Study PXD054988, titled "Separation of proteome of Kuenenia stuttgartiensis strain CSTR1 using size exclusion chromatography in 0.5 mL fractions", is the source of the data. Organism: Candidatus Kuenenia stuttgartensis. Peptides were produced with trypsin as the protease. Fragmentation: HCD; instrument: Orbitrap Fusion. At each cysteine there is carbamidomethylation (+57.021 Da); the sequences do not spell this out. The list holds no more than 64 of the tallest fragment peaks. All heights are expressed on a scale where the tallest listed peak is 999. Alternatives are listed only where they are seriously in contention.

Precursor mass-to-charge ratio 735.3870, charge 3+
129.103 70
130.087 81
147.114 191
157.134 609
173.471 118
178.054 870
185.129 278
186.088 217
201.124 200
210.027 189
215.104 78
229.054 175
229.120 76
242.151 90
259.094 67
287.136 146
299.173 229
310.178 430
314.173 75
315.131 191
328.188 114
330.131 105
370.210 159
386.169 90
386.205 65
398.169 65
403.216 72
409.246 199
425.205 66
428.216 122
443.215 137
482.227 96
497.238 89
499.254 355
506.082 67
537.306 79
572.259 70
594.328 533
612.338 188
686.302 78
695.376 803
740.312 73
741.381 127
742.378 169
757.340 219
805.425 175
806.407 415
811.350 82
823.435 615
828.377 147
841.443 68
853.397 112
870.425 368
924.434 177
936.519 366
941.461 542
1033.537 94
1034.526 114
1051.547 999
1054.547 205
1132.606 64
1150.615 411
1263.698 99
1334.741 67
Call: AINAEIEEALVDIQTGQVYK
Estimated probability: 99%
Not ruled out: -
Error: +0.9 ppm | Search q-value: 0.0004 | Source protein: DNA-directed RNA polymerase subunit beta (rpoB, Q1Q128) | Position in protein: 894-913 | Protein's organism: Kuenenia stuttgartiensis | Neutral mass: 2203.139 Da | Residues the ladder does not order: A1-I2
Assignments:
| m/z | ion |
|---|---|
| 1051.547 | y(9) |
| 695.376 | y(6) |
| 823.435 | y(7) |
| 157.134 | a(2) |
| 941.461 | b(9) |
| 594.328 | y(5) |
| 310.178 | y(2) |
| 806.407 | y(7)-NH3 |
| 1150.615 | y(10) |
| 870.425 | b(8) |
| 936.519 | y(8) |
| 499.254 | b(5) |
| 185.129 | b(2) |
| 299.173 | b(3) |
| 186.088 | NA internal |
| 1054.547 | b(10) |
| 201.124 | DI-CO internal |
| 409.246 | y(3) |
| 147.114 | y(1) |
| 315.131 | NAE internal |
| 612.338 | b(6) |
| 924.434 | b(9)-NH3 |
| 805.425 | y(7)-H2O |
| 370.210 | b(4) |
| 287.136 | QTG internal |
| 443.215 | AEIE internal |
| 741.381 | b(7) |
| 428.216 | INAE internal |
| 1034.526 | y(9)-NH3 |
| 328.188 | LVD internal |
| 853.397 | b(8)-NH3 |
| 330.131 | EEA internal |
| 1263.698 | y(11) |
| 482.227 | b(5)-NH3 |
| 1033.537 | y(9)-H2O |
| 242.151 | IQ internal |
| 130.087 | y(1)-NH3 |
| 537.306 | y(4) |
| 215.104 | VD internal |
| 229.120 | DI internal |
| 314.173 | AEI internal |
| 403.216 | y(7)-H2O^2 |
| 129.103 | y(1)-H2O |
| 259.094 | EE internal |
| 1334.741 | y(12) |
| 386.205 | TGQV internal |
| 1132.606 | y(10)-H2O |